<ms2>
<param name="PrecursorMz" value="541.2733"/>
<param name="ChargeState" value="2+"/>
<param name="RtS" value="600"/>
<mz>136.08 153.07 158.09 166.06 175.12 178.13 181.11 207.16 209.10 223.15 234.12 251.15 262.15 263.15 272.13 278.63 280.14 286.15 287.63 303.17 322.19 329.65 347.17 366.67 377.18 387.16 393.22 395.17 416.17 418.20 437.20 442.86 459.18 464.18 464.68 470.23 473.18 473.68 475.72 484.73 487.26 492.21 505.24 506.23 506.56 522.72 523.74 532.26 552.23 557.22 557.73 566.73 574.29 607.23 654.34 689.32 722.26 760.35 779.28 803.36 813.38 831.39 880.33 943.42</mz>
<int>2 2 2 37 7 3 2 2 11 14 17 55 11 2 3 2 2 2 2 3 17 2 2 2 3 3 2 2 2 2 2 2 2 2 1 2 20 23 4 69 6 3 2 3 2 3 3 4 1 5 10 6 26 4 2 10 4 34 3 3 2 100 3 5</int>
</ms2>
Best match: IHAADSPAGSR - almost certain
PTMs: none
Formula: C44H72N16O16
Calculated mass: 1080.5312 Da
Precursor mass error: +0.8 ppm
Matched intensity: 65%
Protein: COP9 signalosome complex subunit 6 (csn-6, Q95PZ0)
Location: 356-366
Residues whose order the peaks leave open: P7-G9
Peak annotations: y1+ 175.12 | y2+ 262.15 | y5+ 487.26 | y6+ 574.29 | y7+ 689.32 | y8+ 760.35 | y9+ 831.39 | y10++ 484.73 | b2+ 251.15 | b3+ 322.19 | b4+ 393.22 | y1-NH3+ 158.09 | y5-NH3+ 470.23 | y9-H2O+ 813.38 | y10-H2O++ 475.72 | a2+ 223.15 | parent-H2O++ 532.26 | int(HA-CO) 181.11 | int(HA) 209.10 | int(HAA) 280.14 | int(HAAD) 395.17

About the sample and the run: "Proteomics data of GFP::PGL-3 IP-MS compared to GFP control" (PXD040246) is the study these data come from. The sample is from Caenorhabditis elegans. Sample details: material: embryos; treatment: heat stress (26 °C); extract: GFP-Trap immunoprecipitation. Proteolytic enzyme: trypsin. Acquisition: HCD on Orbitrap Exploris 480.